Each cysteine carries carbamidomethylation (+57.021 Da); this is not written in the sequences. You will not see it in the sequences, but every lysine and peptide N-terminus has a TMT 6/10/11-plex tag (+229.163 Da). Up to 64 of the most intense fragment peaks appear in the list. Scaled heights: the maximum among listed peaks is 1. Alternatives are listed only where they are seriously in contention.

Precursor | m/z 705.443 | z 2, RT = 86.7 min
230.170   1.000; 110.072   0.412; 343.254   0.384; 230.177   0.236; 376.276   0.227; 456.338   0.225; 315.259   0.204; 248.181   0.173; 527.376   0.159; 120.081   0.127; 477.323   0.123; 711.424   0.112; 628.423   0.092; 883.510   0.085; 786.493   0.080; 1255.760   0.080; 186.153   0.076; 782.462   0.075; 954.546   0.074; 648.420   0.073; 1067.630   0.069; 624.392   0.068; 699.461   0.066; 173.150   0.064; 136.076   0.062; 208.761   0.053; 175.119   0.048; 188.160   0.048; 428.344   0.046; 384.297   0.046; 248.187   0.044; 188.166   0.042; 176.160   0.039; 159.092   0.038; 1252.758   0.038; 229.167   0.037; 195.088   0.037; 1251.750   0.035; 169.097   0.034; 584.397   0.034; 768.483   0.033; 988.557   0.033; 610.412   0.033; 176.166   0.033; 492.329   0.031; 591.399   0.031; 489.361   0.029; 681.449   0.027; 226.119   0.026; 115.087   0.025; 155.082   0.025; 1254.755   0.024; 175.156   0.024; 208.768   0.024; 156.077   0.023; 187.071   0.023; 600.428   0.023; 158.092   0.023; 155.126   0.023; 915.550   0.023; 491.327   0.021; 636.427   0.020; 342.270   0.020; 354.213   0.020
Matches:
- LLATASFTK	0.99
Calculated mass: 1408.8695 Da
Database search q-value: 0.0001
Taxon: Homo sapiens
Order not shown by the fragments: none
Ions assigned:
imm. F	120.08
intact tag	230.17
a1	315.26
b1	343.25
y1	376.28
a2	428.34
b2	456.34
y2	477.32
b3	527.38
a4	600.43
b4-H2O	610.41
y3	624.39
b4	628.42
b5-H2O	681.45
b5	699.46
y4	711.42
b6-H2O	768.48
y5	782.46
b6	786.49
y6	883.51
b7-H2O	915.55
y7	954.55
y8	1067.63

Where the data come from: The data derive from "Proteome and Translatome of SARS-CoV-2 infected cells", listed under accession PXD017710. The specimen is from Homo sapiens. Recorded for this sample: run type: fraction series; material: cells; fraction: 8. The proteins had been digested by trypsin. Mass spectrometer Q Exactive HF, fragmentation HCD.